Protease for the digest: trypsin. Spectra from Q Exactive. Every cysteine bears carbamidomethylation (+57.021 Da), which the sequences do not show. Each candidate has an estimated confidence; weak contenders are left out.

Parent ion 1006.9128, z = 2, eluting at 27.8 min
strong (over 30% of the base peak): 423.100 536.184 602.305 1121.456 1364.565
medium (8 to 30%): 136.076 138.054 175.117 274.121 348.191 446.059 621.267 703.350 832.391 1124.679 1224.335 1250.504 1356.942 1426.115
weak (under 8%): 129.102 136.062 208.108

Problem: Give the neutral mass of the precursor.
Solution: It is 2011.811 Da, since (m/z − 1.00728) × 2 gives that value.

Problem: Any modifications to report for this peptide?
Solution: Yes. The peptide carries the following: oxidation on M3.

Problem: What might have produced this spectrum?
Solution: {"ICM(+15.99)DINECEETPGLCR": "99%"}

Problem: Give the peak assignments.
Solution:
y1 +R	175.117
y5	602.305
y6 +T	703.350
y7 +E	832.391
y9 +CE	1121.456
y10 +E	1250.504
y11 +N	1364.565
b2 +IC	274.121
b4 +M(+15.99)D	536.184
internal CM(+15.99)D	423.100

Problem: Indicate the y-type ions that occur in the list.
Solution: y1, y5, y6, y7, y9, y10 and y11.

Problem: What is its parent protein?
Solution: Fibrillin-2 (LOC100577456, A0A7M7MRJ5), residues 1108 to 1123.

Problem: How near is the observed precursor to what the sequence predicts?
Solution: The error is +0.1 ppm, given a calculated m/z of 1006.9127.